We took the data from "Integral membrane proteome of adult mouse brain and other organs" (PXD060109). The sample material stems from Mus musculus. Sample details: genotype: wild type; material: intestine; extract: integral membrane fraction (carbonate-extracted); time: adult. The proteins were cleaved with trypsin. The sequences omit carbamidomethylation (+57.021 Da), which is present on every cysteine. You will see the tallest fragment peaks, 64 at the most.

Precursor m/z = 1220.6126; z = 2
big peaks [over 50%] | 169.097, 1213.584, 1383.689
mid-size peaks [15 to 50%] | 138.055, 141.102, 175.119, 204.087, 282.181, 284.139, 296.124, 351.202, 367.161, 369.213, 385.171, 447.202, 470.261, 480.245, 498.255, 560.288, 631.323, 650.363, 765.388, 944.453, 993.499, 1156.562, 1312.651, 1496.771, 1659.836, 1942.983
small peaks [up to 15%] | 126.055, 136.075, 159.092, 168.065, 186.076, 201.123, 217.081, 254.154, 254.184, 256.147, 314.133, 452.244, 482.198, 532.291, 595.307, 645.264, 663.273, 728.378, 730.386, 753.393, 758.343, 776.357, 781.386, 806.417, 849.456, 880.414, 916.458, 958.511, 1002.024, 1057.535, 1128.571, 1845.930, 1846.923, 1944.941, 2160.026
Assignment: PAISEPWYIAVGYLDDTQFVR
Chance of being right: 0.99
Other candidates: nothing close
PTMs: none | Monoisotopic mass: 2439.2111 Da | Precursor mass error: -0.2 ppm | Bond coverage: 16 of 20 | Observed mass: 2439.211 Da
What each peak is:
imm(Y) 136.08
a2 141.10
imm(W) 159.09
b2 169.10
y1 175.12
int(IS) 201.12
int(SE) 217.08
a3 254.18
b3 282.18
int(PW) 284.14
int(SEP-H2O) 296.12
int(SEP) 314.13
b4-H2O 351.20
b4 369.21
int(PWY) 447.20
a5 470.26
b5-H2O 480.25
b5 498.26
y4-NH3 532.29
int(PWYI) 560.29
b6 595.31
int(PWYIA) 631.32
y5 650.36
a7 753.39
y6 765.39
b7 781.39
y7 880.41
a8 916.46
b8 944.45
y8 993.50
b9 1057.54
b10 1128.57
y9 1156.56
y10 1213.58
y11 1312.65
y12 1383.69
y13 1496.77
y14 1659.84
y15 1845.93
y15 13C 1846.92
y16 1942.98